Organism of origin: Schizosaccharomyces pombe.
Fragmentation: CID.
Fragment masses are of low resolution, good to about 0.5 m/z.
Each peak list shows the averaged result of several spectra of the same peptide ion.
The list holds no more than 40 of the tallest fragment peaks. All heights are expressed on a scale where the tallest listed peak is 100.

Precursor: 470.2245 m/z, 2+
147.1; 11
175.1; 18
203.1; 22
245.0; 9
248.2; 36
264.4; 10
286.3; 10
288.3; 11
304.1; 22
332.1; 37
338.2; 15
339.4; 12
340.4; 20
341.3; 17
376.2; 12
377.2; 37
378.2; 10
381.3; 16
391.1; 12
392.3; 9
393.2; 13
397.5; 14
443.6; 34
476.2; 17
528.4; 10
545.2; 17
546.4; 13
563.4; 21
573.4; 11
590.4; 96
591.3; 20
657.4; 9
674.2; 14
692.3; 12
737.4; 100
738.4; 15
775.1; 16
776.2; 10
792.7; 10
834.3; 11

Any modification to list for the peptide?
Negative.

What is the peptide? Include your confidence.
1) DSFNVETK	confident

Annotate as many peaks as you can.
y1 (147.1), y2 (248.2), y3 (377.2), y4 (476.2), y5 (590.4), y6 (737.4), b2 (203.1), b5 (563.4), b6 (692.3), b3-H2O (332.1), b5-H2O (545.2), a2 (175.1), y3 M+1 (378.2), y5 M+1 (591.3), y6 M+1 (738.4)

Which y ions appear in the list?
y1, y2, y3, y4, y5 and y6.

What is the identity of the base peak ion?
Ion y6 is the peak at m/z 737.4: the last 6 residues (FNVETK), charge 1+.

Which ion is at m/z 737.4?
That's y6 at m/z 737.4, in other words the last 6 residues (FNVETK), charge 1+.